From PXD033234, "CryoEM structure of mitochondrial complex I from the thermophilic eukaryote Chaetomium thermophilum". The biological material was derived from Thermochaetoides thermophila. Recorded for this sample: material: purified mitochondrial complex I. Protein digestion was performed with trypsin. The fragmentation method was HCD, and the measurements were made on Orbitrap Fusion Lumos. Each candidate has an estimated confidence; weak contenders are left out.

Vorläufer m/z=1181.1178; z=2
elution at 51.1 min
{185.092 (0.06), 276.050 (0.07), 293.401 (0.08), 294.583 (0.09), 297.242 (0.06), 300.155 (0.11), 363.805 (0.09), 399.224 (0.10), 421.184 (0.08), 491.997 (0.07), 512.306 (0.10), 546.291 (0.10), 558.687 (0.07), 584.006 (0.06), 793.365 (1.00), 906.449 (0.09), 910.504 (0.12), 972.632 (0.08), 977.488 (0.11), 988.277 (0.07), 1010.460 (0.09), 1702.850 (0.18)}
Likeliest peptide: VLDALFPSVQGGTVAIPGAFGC(+57.02)GK - very likely, 90%
Mods: carbamidomethylation on C22
Theoretical neutral mass: 2360.2199 Da
Explained intensity: 63%
Organism: Chaetomium thermophilum
Order not fixed by the main ion series: V1-A4, P7-V14, P17-F20, G21-K24
Interpreted peaks: {"185.09": "internal PS", "300.16": "internal LDA", "399.22": "b4+", "421.18": "y4+", "512.31": "b5+", "793.37": "y8+", "906.45": "y9+", "977.49": "y10+", "1702.85": "y18+"}